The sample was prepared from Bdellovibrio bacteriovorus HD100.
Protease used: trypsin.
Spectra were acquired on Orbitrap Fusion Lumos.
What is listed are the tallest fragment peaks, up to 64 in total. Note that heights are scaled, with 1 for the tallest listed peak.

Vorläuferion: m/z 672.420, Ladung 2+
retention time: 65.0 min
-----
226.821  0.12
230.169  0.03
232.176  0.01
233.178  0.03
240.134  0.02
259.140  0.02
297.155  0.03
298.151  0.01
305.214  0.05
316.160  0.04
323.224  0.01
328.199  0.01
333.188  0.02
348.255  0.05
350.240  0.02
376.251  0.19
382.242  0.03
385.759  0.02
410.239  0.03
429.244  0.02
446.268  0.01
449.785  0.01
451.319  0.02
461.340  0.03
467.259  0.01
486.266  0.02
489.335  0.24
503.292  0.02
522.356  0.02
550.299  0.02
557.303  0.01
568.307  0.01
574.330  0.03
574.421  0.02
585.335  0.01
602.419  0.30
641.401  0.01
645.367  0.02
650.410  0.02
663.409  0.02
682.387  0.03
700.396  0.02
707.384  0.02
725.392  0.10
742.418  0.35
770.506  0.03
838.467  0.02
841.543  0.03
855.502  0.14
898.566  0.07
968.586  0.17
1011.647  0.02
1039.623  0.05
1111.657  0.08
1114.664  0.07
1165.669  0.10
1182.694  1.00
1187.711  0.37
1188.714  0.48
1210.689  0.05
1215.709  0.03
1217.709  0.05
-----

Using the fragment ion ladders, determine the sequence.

Neutral mass 1342.825 Da (precursor m/z 672.420, 2+).

y ions read from the C-terminal end; the starting point is water plus a proton (19.018):
y(n) 333.188: +314.170 = an unassigned stretch
y(n) 446.268: +113.080 = L/I
y(n) 503.292: +57.024 = G
y(n) 574.330: +71.038 = A
y(n) 645.367: +71.037 = A
y(n) 742.418: +97.051 = P
y(n) 855.502: +113.084 = L/I
y(n) 968.586: +113.084 = L/I
The whole peptide (MH+) lies 375.25 above the last y ion, matching A with the terminal +304.21

b-ion series, N-terminus onward, starting at 1.007 (a proton):
b1 376.251: +375.244 = A with the terminal +304.21
b2 489.335: +113.084 = L/I
b3 602.419: +113.084 = L/I
b5 770.506: +168.087 = possibly A + P
b6 841.543: +71.037 = A
b7 898.566: +57.023 = G
b8 1011.647: +113.081 = L/I
From the end of the b ladder to the whole peptide (MH+, less water): 314.18 = an unassigned stretch

Result: [+304.2071]-ALLPAAGL{314.170}, incomplete where a mass is shown. Mass does not tell L from I, so L stands for either.

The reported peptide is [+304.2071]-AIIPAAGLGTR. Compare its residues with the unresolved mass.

314.170: GTR, 314.170 by calculation
Calculated mass 1342.826 Da; observed 1342.825 Da.

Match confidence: 0.99
Peak annotations:
mz,ion
240.134,int(PAA)
259.140,y2-NH3
297.155,int(PAAG)
305.214,whole tag
316.160,y3-NH3
333.188,y3
348.255,a1
376.251,b1
410.239,int(PAAGL)
429.244,y4-NH3
446.268,y4
461.340,a2
467.259,int(PAAGLG)
486.266,y5-NH3
489.335,b2
503.292,y5
557.303,y6-NH3
574.330,y6
574.421,a3
602.419,b3
645.367,y7
663.409,precursor-H2O²⁺
725.392,y8-NH3
742.418,y8
770.506,b5
841.543,b6
855.502,y9
898.566,b7
968.586,y10
1011.647,b8